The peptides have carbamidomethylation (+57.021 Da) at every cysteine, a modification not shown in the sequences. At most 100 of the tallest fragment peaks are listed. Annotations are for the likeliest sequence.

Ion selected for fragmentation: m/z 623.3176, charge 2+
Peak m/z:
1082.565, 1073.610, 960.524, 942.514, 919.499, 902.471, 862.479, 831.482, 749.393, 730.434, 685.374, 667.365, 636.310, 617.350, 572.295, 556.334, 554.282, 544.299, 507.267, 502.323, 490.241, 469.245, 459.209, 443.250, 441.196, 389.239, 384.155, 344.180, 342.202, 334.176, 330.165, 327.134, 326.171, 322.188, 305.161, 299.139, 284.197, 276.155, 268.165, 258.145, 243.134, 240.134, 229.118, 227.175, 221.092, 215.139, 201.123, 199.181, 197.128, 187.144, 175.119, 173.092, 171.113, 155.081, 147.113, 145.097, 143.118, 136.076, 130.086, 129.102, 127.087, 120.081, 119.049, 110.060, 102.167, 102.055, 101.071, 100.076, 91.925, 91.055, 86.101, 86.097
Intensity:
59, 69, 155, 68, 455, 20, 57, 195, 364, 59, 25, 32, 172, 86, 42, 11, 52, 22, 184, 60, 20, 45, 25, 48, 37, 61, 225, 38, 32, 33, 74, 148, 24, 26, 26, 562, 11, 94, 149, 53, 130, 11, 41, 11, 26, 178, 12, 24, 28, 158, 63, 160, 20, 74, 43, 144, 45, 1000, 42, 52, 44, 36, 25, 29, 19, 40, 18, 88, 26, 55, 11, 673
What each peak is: 86.097 (immonium L/I); 101.071 (immonium Q); 102.055 (immonium E); 120.081 (immonium F); 136.076 (immonium Y); 143.118 (internal GI-CO); 171.113 (internal GI); 175.119 (y1); 199.181 (internal IL-CO); 215.139 (internal LE-CO); 221.092 (internal YG); 227.175 (internal IL); 243.134 (internal LE); 284.197 (internal GIL); 299.139 (a2); 305.161 (y2-NH3); 322.188 (y2); 327.134 (b2); 334.176 (internal YGI); 384.155 (b3); 490.241 (y4-NH3); 507.267 (y4); 636.310 (y5); 749.393 (y6); 862.479 (y7); 902.471 (y8-NH3); 919.499 (y8); 1082.565 (y9)
Match: YYGILEGQFR
Confidence: 99%
Competing matches: none close
Monoisotopic mass: 1244.6190 Da
Error: +1.3 ppm
Share of listed intensity explained: 64%
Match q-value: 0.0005
Measured neutral mass: 1244.621 Da
Stretches of unproven order: G7-Q8

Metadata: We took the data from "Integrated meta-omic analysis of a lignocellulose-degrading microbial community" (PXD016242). Recorded for this sample: organism: SEM1b microbial consortium (Ruminiclostridium thermocellum, Coprothermobacter proteolyticus, Methanothermobacter thermautotrophicus and others); material: cells from culture; medium: spruce cellulose medium; time: 13 h. Proteins were subjected to digestion with trypsin. Fragmentation: HCD; instrument: Q Exactive.